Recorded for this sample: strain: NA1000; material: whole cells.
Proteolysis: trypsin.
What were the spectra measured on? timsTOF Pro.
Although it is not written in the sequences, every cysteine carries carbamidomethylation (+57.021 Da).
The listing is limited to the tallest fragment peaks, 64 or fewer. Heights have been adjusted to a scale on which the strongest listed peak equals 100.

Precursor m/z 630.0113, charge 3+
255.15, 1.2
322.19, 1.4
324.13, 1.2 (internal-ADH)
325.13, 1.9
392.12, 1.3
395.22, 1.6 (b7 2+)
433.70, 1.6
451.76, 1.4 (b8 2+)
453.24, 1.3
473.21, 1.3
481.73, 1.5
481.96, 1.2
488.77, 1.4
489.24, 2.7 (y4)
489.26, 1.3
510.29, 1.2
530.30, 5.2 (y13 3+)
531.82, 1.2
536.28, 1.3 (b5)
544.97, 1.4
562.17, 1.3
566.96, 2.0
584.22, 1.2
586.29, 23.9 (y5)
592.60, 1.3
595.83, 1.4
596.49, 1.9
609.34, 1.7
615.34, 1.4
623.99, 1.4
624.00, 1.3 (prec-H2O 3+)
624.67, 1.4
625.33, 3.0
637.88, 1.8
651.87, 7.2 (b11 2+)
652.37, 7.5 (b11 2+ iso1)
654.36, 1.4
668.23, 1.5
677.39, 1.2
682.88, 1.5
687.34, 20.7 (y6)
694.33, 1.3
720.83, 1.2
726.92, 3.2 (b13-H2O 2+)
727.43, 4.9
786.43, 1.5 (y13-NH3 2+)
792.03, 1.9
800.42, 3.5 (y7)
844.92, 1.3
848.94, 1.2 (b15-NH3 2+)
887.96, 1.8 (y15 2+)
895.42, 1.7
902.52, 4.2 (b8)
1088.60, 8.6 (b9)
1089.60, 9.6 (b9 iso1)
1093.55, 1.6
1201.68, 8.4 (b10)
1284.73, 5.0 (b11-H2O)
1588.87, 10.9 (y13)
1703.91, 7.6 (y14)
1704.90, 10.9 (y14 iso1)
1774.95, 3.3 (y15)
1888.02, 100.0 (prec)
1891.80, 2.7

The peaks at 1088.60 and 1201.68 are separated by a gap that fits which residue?
The gap equals 113.08 and corresponds to leucine or isoleucine (L/I), which has a residue mass of 113.08.

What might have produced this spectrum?
1. LADHVRPIWLTPAQDR (very high)